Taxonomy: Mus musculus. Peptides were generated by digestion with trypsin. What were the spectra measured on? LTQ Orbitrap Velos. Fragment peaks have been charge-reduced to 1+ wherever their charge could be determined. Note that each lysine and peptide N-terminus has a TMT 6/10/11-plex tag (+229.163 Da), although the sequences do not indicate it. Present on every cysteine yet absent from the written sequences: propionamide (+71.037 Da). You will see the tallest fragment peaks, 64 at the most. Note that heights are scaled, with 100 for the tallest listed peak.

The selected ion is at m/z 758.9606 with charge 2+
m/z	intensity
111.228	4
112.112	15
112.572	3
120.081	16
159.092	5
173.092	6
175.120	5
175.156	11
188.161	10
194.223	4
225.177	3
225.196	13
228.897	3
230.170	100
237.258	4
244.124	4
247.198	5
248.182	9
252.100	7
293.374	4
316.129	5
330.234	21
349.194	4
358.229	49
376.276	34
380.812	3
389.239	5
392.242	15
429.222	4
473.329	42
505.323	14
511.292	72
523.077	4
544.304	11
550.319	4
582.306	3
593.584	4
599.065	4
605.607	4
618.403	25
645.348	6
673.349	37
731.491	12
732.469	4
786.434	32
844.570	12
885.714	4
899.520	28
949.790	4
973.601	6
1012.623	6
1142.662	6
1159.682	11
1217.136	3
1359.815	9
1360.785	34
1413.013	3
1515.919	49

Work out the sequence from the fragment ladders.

The 2+ precursor at m/z 758.9606 corresponds to a neutral mass of 1515.907 Da.

From a start of water plus a proton (19.018), the y ions read from the C-terminal end:
y1 376.276: +357.258 = K(+229.16)
y2 505.323: +129.047 = E
y3 618.403: +113.080 = L/I
y4 731.491: +113.088 = L/I
y5 844.570: +113.079 = L/I
y6 973.601: +129.031 = E
y7 1159.682: +186.081 = W
What is left from the last y ion to MH+: 357.23 = Q with the terminal +229.16

b series, N-terminal end first, starting from the mass of a proton (1.007):
b1 358.229: +357.222 = Q with the terminal +229.16
b2 544.304: +186.075 = W
b3 673.349: +129.045 = E
b4 786.434: +113.085 = L/I
b5 899.520: +113.086 = L/I
Mass difference, last b ion to MH+ minus H2O: 599.38 = an unassigned stretch

The assignment is QWELLLEK, and calculation gives its mass as 1515.907 Da. Caveat: nothing in these steps tells L from I.

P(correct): 0.99
Annotation: W immonium 159.092, tag ion 230.170, a1 330.234, b1 358.229, y1 376.276, y2 505.323, b2 544.304, y3 618.403, a3 645.348, b3 673.349, y4 731.491, b4 786.434, y5 844.570, b5 899.520, y6 973.601, y7-NH3 1142.662, y7 1159.682